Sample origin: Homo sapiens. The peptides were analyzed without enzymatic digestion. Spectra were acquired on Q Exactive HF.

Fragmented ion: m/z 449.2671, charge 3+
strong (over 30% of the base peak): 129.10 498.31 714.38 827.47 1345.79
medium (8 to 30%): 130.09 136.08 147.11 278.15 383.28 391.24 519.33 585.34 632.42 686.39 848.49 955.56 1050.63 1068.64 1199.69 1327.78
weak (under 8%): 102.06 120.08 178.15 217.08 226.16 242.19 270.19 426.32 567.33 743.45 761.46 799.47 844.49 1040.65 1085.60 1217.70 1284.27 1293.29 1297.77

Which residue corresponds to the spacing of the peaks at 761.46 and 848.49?
The interval measures 87.03 and matches serine (S), residue mass 87.03.

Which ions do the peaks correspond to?
- imm E, 102.06
- y1-H2O, 129.10
- y1-NH3, 130.09
- y1, 147.11
- int SE, 217.08
- int IK, 242.19
- b2, 270.19
- y2, 278.15
- b3, 383.28
- y3, 391.24
- b4, 498.31
- y4, 519.33
- b5-H2O, 567.33
- b5, 585.34
- y5, 632.42
- a6, 686.39
- b6, 714.38
- y6-H2O, 743.45
- y6, 761.46
- a7, 799.47
- b7, 827.47
- y7, 848.49
- b8, 955.56
- a9, 1040.65
- b9-H2O, 1050.63
- b9, 1068.64
- b10, 1199.69
- prec, 1345.79

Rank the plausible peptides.
RLLDSEIKIMK
Probability correct: 99%
Alternatives: none

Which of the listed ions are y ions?
y1, y2, y3, y4, y5, y6 and y7.

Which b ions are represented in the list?
b2, b3, b4, b5, b6, b7, b8, b9 and b10.

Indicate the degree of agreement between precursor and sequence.
The mass error is -0.3 ppm, as the calculated m/z is 449.2672.

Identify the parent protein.
26S proteasome regulatory subunit 6A (PSMC3, P17980), residues 46 to 56.